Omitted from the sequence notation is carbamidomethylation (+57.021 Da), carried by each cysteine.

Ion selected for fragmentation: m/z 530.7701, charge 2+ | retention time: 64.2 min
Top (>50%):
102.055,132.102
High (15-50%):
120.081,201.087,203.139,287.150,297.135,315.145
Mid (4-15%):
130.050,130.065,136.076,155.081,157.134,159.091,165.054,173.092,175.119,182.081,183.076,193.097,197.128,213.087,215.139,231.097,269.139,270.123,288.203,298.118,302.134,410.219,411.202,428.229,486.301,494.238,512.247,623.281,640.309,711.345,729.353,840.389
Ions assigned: y1 +L at 132.102 | y2 +A at 203.139 | b2 +QW at 315.145 | b3 +L at 428.229 | b6 +TEA at 729.353 | b2-H2O at 297.135 | b2-NH3 at 298.118 | b3-H2O at 410.219 | b3-NH3 at 411.202 | b4-NH3 at 512.247 | b5-H2O at 640.309 | b6-H2O at 711.345 | b7-H2O at 840.389 | a2 at 287.150 | int EA-CO at 173.092 | int EA-H2O at 183.076 | int LT-H2O at 197.128 | int EA at 201.087 | int TE-H2O at 213.087 | int LT at 215.139 | int TE at 231.097 | int TEA at 302.134 | E immonium at 102.055 | W immonium at 159.091
Assignment: QWLTEAEAL
Estimated probability: 99%
Modified residues: none | Intensity explained: 71% | Bonds covered: 5 of 8 | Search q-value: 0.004 | Specificity: one end was not made by the enzyme

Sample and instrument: Sample source (organism): Synechococcus elongatus PCC 7942 = FACHB-805. Recorded for this sample: strain: PCC 7942; material: isolated thylakoid membranes; genotype: wild type; medium: BG11; treatment: growth light (40 µmol photons m-2 s-1); time: 14 days. The digesting enzyme was trypsin. Analysis was carried out on Q Exactive.